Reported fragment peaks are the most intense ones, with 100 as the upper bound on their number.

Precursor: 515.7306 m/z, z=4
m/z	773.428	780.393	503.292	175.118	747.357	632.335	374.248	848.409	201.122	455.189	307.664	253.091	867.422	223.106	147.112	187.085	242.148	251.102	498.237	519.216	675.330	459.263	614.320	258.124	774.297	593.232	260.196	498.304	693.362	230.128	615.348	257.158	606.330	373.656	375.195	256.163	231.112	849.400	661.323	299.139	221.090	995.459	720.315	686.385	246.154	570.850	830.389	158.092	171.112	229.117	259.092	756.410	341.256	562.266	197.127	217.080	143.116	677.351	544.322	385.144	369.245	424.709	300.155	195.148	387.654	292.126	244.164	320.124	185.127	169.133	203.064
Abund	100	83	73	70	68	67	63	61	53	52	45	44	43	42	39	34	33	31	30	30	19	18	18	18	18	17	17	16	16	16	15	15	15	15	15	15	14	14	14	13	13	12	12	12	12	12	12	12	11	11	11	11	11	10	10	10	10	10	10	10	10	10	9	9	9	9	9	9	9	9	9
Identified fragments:
ion	m/z
y1	147.11
b2	253.09
internal YGA	292.13
y5-H2O²⁺	307.66
y3	374.25
b6²⁺	387.65
y7²⁺	424.71
internal YYGA	455.19
y8²⁺	498.24
y4	503.29
y10²⁺	562.27
b5-H2O	593.23
y5-H2O	614.32
y5	632.34
y6	747.36
b6	774.30
y7-H2O	830.39
y7	848.41
y8	995.46
Proposed peptide: HDDKDYYGAFTDEEARK (confidence 99%)
PTMs: none | Chemical formula: C89H126N24O33 | Theoretical neutral mass: 2058.8919 Da | Precursor mass error: +0.7 ppm | Backbone bonds with an ion: 10 of 16 | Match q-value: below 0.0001 | Neutral mass: 2058.893 Da | Residues the ladder does not order: H1-D2, D3-Y6, G8-A9, A15-R16

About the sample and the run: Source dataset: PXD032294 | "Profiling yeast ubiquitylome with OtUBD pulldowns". The sample was taken from Saccharomyces cerevisiae. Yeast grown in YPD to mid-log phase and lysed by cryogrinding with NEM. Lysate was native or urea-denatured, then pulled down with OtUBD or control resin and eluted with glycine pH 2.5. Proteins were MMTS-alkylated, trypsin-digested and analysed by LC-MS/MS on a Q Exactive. Sample conditions: material: whole cell lysate, affinity pulldown eluate; medium: YPD; time: mid-exponential phase. Digestion: trypsin. Acquisition was done on Q Exactive.